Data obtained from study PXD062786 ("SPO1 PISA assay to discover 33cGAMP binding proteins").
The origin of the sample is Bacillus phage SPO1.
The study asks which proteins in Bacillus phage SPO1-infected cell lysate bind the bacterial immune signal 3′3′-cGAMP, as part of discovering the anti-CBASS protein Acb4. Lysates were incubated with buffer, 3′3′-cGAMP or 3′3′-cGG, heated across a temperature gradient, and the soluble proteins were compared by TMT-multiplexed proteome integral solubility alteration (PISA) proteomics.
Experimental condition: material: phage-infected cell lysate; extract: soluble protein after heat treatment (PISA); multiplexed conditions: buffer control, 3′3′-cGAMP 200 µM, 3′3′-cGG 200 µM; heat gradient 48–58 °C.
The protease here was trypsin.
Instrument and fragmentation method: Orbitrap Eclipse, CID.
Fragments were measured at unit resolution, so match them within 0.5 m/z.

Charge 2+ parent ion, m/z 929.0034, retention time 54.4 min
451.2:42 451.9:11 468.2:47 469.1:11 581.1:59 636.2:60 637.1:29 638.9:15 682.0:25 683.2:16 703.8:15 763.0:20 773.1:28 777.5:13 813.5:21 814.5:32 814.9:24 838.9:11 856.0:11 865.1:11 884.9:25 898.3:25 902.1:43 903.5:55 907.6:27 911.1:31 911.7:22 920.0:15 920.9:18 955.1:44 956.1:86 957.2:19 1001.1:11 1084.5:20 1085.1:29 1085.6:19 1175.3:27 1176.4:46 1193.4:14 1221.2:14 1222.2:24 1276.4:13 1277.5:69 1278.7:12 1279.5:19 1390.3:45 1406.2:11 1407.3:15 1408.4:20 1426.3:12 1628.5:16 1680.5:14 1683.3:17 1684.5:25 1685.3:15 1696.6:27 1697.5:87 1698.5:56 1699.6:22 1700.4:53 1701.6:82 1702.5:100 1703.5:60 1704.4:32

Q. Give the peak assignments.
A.
y1: 451.2
y5 2+: 451.9
b1: 468.2
b1 iso1: 469.1
b2: 581.1
y3: 636.2
y3 iso1: 637.1
y9 2+: 638.9
b3: 682.0
b10 2+: 703.8
y4: 773.1
y5: 902.1
parent-H2O 2+: 920.0
b6: 955.1
b7: 1084.5
y8: 1175.3
a8: 1193.4
b8: 1221.2
y9: 1276.4

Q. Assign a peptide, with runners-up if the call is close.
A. (+304.21)-YLTGTDEHGQK(+304.21)
ID confidence: 99%

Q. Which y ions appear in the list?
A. y1, y3, y4, y5, y8 and y9.

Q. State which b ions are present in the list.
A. b1, b2, b3, b6, b7, b8 and b10.

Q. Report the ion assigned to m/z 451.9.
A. Assignment for m/z 451.9: y5 2+, i.e. the last 5 residues (EHGQK), charge 2+.

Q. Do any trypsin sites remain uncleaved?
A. None were missed.